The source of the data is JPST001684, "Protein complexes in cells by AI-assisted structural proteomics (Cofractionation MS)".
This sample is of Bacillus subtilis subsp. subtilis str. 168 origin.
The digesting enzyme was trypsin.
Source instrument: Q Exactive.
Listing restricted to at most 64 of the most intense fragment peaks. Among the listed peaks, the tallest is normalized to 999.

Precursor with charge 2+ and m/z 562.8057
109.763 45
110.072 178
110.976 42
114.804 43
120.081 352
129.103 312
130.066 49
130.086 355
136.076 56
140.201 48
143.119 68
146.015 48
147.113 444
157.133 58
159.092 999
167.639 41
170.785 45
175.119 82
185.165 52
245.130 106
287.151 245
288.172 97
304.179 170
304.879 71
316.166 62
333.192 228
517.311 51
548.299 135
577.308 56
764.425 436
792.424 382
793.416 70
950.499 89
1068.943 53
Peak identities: 120.08 is immonium F, 129.10 is y1-H2O, 130.09 is y1-NH3, 147.11 is y1, 159.09 is immonium W, 245.13 is internal PF, 287.15 is b2-NH3, 304.18 is b2, 316.17 is y2-NH3, 333.19 is y2, 548.30 is b4, 577.31 is y4, 764.43 is a6, 792.42 is b6
Candidates, best first:
1. FRPFPFWK (99%)
Elemental formula: C60H77N13O9 | Precursor mass error: +0.1 ppm | Bonds covered: 4 of 7 | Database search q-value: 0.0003 | Neutral mass: 1123.597 Da | Stretches of unproven order: F1-R2, P3-F4, P5-F6